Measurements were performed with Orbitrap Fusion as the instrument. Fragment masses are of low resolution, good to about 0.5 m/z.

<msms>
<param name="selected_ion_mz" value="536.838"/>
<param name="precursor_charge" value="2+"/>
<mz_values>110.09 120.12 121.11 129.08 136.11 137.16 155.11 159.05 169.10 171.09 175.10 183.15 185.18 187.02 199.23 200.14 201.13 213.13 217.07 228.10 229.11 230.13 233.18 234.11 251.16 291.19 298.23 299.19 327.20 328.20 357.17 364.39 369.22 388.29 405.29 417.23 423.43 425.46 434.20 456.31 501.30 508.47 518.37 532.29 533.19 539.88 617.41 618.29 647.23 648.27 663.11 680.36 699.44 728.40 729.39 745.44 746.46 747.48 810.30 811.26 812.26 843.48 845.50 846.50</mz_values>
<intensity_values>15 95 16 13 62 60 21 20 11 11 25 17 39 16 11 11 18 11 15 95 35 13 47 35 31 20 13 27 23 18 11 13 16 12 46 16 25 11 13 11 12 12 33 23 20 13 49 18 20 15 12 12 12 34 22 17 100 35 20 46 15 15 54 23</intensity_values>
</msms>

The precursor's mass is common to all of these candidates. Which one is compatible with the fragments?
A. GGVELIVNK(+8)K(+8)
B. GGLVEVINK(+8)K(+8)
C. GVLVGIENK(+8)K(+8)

(B)
Number of matched b and y ions: 6 for A, 12 for B and 6 for C.

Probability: 99%
Assignments: 155.11 (y1), 200.14 (a3), 228.10 (b3), 291.19 (y2), 299.19 (a4), 327.20 (b4), 388.29 (y3-17), 405.29 (y3), 423.43 (y7(2+)), 456.31 (b5), 501.30 (y4-17), 508.47 (y9(2+)), 518.37 (y4), 617.41 (y5), 618.29 (y5+i), 746.46 (y6), 747.48 (y6+i), 845.50 (y7), 846.50 (y7+i)